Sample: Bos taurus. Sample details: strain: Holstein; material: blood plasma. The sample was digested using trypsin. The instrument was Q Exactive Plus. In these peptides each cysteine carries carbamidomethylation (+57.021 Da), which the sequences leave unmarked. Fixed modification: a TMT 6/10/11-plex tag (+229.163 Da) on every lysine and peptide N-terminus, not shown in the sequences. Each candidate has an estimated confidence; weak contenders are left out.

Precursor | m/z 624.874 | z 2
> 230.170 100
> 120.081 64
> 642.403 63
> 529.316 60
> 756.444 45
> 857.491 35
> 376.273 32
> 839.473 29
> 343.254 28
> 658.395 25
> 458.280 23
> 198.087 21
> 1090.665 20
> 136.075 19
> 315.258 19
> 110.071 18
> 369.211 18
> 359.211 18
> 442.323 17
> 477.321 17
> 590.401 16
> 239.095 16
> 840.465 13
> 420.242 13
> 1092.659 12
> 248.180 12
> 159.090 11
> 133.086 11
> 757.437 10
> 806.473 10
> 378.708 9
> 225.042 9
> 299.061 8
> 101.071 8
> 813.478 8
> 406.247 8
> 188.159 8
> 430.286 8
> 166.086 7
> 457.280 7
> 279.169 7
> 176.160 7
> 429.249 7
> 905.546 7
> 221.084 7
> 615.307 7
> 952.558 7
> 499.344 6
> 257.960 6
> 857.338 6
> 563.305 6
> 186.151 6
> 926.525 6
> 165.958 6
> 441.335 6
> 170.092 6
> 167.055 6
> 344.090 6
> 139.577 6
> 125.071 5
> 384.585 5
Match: EVALNTIIF
Certainty: high
PTMs: only the fixed ones
Chemical formula: C56[13C]4H98N11[15N]O16
Backbone bonds with an ion: 8 of 8
From protein: Antithrombin-III (SERPINC1, P41361)
Taxon: Bos taurus
Specificity: one end was not made by the enzyme
Residues the ladder does not order: none
Fragment assignments:
> 230.170 100 whole tag
> 120.081 64 immonium F
> 642.403 63 b4+
> 529.316 60 b3+
> 756.444 45 b5+
> 857.491 35 b6+
> 376.273 32 n/a
> 839.473 29 b6-H2O+
> 343.254 28 n/a
> 658.395 25 n/a
> 458.280 23 b2+
> 198.087 21 n/a
> 1090.665 20 n/a
> 136.075 19 n/a
> 315.258 19 n/a
> 110.071 18 n/a
> 369.211 18 n/a
> 359.211 18 b1+
> 442.323 17 n/a
> 477.321 17 n/a
> 590.401 16 n/a
> 239.095 16 n/a
> 840.465 13 b6-NH3+
> 420.242 13 n/a
> 1092.659 12 n/a
> 248.180 12 n/a
> 159.090 11 n/a
> 133.086 11 n/a
> 757.437 10 n/a
> 806.473 10 n/a
> 378.708 9 n/a
> 225.042 9 n/a
> 299.061 8 n/a
> 101.071 8 n/a
> 813.478 8 n/a
> 406.247 8 n/a
> 188.159 8 n/a
> 430.286 8 a2+
> 166.086 7 y1+
> 457.280 7 n/a
> 279.169 7 y2+
> 176.160 7 n/a
> 429.249 7 n/a
> 905.546 7 n/a
> 221.084 7 n/a
> 615.307 7 n/a
> 952.558 7 b7-H2O+
> 499.344 6 n/a
> 257.960 6 n/a
> 857.338 6 n/a
> 563.305 6 n/a
> 186.151 6 n/a
> 926.525 6 n/a
> 165.958 6 n/a
> 441.335 6 n/a
> 170.092 6 n/a
> 167.055 6 n/a
> 344.090 6 n/a
> 139.577 6 n/a
> 125.071 5 n/a
> 384.585 5 n/a